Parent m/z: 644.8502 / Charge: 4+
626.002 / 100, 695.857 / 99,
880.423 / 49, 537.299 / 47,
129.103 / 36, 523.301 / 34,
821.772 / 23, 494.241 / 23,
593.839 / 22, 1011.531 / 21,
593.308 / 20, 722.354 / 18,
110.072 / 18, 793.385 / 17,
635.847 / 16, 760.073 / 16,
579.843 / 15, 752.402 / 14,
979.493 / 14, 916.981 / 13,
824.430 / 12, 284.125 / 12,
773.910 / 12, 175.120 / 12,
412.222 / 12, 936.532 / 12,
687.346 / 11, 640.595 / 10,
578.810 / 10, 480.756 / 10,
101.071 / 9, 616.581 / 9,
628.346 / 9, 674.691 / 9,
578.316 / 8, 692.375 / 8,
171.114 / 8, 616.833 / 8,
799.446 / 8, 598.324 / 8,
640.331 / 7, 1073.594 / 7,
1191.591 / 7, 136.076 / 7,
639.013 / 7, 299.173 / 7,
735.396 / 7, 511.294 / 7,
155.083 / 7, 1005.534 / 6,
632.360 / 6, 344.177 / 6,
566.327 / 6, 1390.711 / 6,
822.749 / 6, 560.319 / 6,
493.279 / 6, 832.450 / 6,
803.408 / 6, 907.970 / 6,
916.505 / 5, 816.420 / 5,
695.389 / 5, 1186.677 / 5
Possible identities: {"IGQGAKPGIGGHLPGEKVSAEVSMTR": 0.99}
Mods: none
Error: +6.8 ppm
Matched intensity: 61%
Cleavages seen: 15 of 25
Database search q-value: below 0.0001
Source protein: Archaeal glutamate synthase [NADPH] (gltB, Q6M137)
Species: Methanococcus maripaludis
Peak identities: Imm-Q = 101.071, Imm-H = 110.072, internal PG = 155.083, b2 = 171.114, y1 = 175.120, internal PGE = 284.125, b3 = 299.173, internal PGEK = 412.222, y4 = 494.241, internal PGEKV = 511.294, b12++ = 537.299, b18+++ = 566.327, y5 = 593.308, b13++ = 593.839, internal PGEKVS = 598.324, y25++++ = 616.581, y25++++ iso1 = 616.833, p-NH3++++ = 640.595, y20+++ = 674.691, y13-NH3++ = 687.346, b8-NH3 = 692.375, y13++ = 695.857, y6 = 722.354, b16++ = 735.396, y14++ = 752.402, y23+++ = 760.073, y7 = 793.385, b17++ = 799.446, y25+++ = 821.772, y8 = 880.423, b11 = 936.532, y9 = 979.493, y20++ = 1011.531, b12 = 1073.594, b13 = 1186.677, y13 = 1390.711

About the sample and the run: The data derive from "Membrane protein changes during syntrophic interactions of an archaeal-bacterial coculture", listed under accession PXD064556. The study's record names Nitratidesulfovibrio vulgaris str. Hildenborough and Methanococcus maripaludis S2. Recorded for this sample: material: whole cells; medium: CCMA medium, anaerobic, 37 °C; time: stationary phase. The enzyme used for digestion was trypsin. Setup: Orbitrap Exploris 480, HCD.